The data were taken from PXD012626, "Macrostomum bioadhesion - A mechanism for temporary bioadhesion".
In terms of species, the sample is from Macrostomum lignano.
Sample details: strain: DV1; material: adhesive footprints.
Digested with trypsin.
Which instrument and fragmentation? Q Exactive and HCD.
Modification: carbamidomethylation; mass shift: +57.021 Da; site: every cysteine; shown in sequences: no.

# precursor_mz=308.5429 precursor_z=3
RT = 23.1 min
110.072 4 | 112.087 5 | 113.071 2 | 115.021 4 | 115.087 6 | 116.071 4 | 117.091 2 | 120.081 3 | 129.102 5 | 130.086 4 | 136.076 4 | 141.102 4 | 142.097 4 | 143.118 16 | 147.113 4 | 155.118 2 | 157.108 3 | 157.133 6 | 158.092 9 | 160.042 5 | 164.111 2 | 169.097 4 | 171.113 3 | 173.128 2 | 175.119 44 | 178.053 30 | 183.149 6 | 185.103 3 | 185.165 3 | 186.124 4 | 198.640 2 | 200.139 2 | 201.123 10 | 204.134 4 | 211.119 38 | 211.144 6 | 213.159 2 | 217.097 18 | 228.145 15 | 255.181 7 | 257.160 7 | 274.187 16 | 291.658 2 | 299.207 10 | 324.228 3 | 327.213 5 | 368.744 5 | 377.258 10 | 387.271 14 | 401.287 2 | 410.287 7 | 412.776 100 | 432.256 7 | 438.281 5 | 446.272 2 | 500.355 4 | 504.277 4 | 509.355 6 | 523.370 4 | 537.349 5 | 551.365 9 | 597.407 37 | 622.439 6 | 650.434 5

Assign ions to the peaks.
112.087 imm(R-NH3) | 143.118 a2 | 157.108 y1-H2O | 158.092 y1-NH3 | 164.111 b3²⁺ | 171.113 b2 | 175.119 y1 | 183.149 PI-CO internal | 185.165 IV-CO internal | 211.144 PI internal | 213.159 IV internal | 228.145 AR internal | 257.160 y2-NH3 | 274.187 y2 | 299.207 y5²⁺ | 324.228 PII internal | 327.213 b3 | 368.744 y6-NH3²⁺ | 377.258 y6²⁺ | 387.271 y3 | 412.776 y7²⁺ | 438.281 ARPI internal | 500.355 y4 | 509.355 a5 | 537.349 b5 | 597.407 y5 | 622.439 a6 | 650.434 b6

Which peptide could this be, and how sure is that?
VARPIIVR
Assignment confidence: 0.99